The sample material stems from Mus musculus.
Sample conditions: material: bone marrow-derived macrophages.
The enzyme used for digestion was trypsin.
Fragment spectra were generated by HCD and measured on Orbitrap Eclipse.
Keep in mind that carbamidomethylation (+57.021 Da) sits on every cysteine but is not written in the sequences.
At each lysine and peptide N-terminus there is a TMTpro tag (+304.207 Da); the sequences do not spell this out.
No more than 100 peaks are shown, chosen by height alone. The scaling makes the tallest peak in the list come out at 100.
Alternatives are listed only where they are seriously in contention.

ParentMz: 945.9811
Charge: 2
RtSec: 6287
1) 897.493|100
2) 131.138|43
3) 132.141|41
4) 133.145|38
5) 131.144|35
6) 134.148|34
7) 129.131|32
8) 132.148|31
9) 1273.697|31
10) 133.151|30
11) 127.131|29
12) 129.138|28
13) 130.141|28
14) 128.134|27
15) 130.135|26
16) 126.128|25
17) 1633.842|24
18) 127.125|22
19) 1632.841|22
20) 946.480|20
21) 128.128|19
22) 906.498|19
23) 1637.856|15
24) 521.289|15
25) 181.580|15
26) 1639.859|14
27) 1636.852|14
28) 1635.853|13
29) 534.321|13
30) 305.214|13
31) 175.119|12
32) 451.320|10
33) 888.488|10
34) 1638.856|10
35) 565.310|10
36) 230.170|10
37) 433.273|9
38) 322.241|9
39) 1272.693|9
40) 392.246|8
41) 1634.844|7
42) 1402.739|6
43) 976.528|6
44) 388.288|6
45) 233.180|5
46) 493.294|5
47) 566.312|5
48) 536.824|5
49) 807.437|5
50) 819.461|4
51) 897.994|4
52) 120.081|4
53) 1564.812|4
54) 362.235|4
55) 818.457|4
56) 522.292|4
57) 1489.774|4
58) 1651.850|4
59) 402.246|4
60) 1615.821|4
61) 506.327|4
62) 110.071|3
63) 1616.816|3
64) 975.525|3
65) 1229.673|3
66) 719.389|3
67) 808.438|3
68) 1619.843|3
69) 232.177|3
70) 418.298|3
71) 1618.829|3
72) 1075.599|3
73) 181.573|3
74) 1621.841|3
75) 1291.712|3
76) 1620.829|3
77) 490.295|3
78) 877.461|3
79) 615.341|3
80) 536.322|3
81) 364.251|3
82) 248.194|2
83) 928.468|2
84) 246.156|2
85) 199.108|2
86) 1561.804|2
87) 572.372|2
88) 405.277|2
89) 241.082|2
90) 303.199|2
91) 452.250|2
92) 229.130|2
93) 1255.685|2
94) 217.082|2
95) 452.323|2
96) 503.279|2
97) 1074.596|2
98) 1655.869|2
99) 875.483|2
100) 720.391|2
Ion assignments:
- y1 +R, 175.119
- y2 +A, 246.156
- y4 +GV, 402.246
- y5 +Y, 565.310
- y7 +LE, 807.437
- b1 +S, 392.246
- b2 +E, 521.289
- b4 +PT, 719.389
- b5 +V, 818.457
- y2-17, 229.130
- y9-98, 975.525
- y10-98, 1074.596
- y12-98, 1272.693
- b2-18, 503.279
- a1, 364.251
- a2, 493.294
- whole tag, 305.214
- reporter ion, 126.128
- reporter ion, 127.125
- reporter ion, 127.131
- reporter ion, 128.128
- reporter ion, 128.134
- reporter ion, 129.131
- reporter ion, 129.138
- reporter ion, 130.135
- reporter ion, 130.141
- reporter ion, 131.138
- reporter ion, 131.144
- reporter ion, 132.141
- reporter ion, 132.148
- reporter ion, 133.145
- reporter ion, 133.151
- reporter ion, 134.148
- b2+i, 522.292
- y5+i, 566.312
- b4+i, 720.391
- y7+i, 808.438
Sequence: SEPTVVS[Phospho]LEYGVAR
ID confidence: firm
Lower-ranked matches: -
PTMs: phosphorylation on S7; Molecular formula: C74[13C]7H133N18[15N]2O29P; Calculated mass: 1889.9460 Da; Precursor mass error: +0.8 ppm; Explained intensity: 55%; Protein match: Phosphatidylinositol-3,5-bisphosphate 3-phosphatase MTMR6 (Mtmr6, Q8VE11); Protein's organism: Mus musculus; Residues the ladder does not order: P3-T4, V6-S7, L8-E9, G11-V12